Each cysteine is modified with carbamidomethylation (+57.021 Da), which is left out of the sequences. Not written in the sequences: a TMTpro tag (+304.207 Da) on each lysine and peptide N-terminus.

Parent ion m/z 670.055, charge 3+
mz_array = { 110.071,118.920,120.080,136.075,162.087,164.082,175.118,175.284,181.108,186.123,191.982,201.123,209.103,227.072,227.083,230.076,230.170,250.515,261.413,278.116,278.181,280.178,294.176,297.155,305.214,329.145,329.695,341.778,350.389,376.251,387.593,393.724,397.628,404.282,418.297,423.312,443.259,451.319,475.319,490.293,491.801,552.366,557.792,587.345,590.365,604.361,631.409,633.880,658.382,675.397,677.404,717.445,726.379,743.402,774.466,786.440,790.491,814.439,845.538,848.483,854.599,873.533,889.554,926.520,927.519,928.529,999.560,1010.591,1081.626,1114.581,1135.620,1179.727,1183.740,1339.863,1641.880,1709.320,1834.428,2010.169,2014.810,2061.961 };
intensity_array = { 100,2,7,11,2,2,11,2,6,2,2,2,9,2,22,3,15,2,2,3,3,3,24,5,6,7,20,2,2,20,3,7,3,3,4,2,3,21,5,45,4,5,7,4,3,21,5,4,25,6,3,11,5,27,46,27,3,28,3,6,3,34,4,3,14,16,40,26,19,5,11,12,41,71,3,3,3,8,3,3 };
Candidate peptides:
1. AVELGVHAIAPLQTER - secure, 99%
Molecular formula: C83[13C]7H151N23[15N]2O26 | Calculated monoisotopic mass: 2007.1438 Da | Matched intensity: 42% | Measured neutral mass: 2007.143 Da
Interpreted peaks:
ion	m/z
imm(H)	110.071
y1	175.118
cleaved tag	305.214
b1	376.251
b2	475.319
b3	604.361
b4	717.445
y6-NH3	726.379
y6	743.402
b5	774.466
y7	814.439
a6	845.538
b6	873.533
y8	927.519
y8+i	928.529
b7	1010.591
b8	1081.626
y10	1135.620

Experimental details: Cleavage enzyme: trypsin. Measured on Orbitrap Exploris 480. Fragment peaks have been charge-reduced to 1+ wherever their charge could be determined.